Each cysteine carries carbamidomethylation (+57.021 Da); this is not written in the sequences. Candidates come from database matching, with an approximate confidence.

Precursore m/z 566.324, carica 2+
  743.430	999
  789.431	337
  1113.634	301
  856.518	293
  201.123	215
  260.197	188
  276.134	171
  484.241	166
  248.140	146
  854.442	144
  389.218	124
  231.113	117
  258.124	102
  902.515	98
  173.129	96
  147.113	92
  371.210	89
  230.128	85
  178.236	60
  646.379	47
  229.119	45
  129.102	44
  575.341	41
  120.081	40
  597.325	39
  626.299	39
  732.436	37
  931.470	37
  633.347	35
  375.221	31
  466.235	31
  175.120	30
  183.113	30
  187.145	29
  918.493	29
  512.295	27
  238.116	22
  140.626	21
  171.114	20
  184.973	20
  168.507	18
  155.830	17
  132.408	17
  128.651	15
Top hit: QFLPASLDLK
Assignment confidence: near certain
Mods: none
Explained intensity: 69%
Backbone bonds with an ion: 7 of 9
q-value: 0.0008
Neutral mass: 1130.633 Da
Order taken from the database: Q1-F2, S6-L7
Fragment annotation: 743.43 [y7], 856.52 [y8], 201.12 [int SL], 260.20 [y2], 276.13 [b2], 484.24 [int PASLD], 248.14 [a2], 854.44 [b8-H2O], 389.22 [b3], 258.12 [b2-H2O], 173.13 [int SL-CO], 147.11 [y1], 371.21 [b3-H2O], 646.38 [y6], 229.12 [int LD], 129.10 [y1-H2O], 575.34 [y5], 120.08 [F immonium], 597.33 [int PASLDL], 375.22 [y3], 183.11 [int SL-H2O]

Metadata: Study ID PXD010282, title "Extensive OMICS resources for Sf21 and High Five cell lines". Organisms in this study: Spodoptera frugiperda and Trichoplusia ni. Recorded for this sample: strain: High Five; material: cells; extract: tryptic peptides, high pH reversed-phase prefractionated; method: MaxQuant Andromeda peak list, HCD FTMS. The protease used was trypsin. Fragment m/z values are singly charged equivalents where a charge could be assigned, and as recorded otherwise.